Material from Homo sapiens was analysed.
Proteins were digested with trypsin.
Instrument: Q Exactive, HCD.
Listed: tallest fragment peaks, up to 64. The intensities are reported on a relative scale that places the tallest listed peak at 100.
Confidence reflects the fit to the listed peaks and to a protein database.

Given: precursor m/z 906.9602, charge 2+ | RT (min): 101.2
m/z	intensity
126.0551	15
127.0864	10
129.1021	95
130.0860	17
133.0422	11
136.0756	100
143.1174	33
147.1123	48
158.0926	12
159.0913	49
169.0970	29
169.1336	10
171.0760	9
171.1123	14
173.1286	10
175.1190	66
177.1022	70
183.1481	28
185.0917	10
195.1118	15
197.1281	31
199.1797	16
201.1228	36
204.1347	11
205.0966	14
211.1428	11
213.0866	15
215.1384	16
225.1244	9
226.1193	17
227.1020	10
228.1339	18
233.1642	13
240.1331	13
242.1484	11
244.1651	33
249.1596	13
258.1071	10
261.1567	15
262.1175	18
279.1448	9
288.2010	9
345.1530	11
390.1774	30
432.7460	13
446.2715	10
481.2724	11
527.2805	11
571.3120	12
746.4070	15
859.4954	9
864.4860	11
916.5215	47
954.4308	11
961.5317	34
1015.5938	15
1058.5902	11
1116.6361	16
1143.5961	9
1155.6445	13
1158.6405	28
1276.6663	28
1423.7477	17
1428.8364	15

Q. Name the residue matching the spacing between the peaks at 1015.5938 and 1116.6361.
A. Subtraction gives 101.0423, which matches the residue mass of threonine (T) (101.0477).

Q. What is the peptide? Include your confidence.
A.
- [+57.0215]-FGQFC[+57.0215]TVGILINSGSR (confidence 0.90)

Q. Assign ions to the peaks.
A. 175.12 [y(1)]; 746.41 [y(7)]; 859.50 [y(8)]; 916.52 [y(9)]; 1015.59 [y(10)]; 1116.64 [y(11)]; 1276.67 [y(12)]; 1423.75 [y(13)]; 205.10 [b(1)]; 262.12 [b(2)]; 390.18 [b(3)]; 954.43 [b(8)]; 158.09 [y(1)-NH3]; 177.10 [a(1)]; 133.04 [immonium C(cam)]

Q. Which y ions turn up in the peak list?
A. y1, y7, y8, y9, y10, y11, y12 and y13.

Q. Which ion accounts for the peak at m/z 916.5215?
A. m/z 916.5215: y(9), the last 9 residues (GILINSGSR), charge 1+.

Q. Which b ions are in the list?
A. b1, b2, b3 and b8.

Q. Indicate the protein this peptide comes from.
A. Mitochondrial-processing peptidase subunit alpha (PMPCA, Q10713), residues 84 to 99.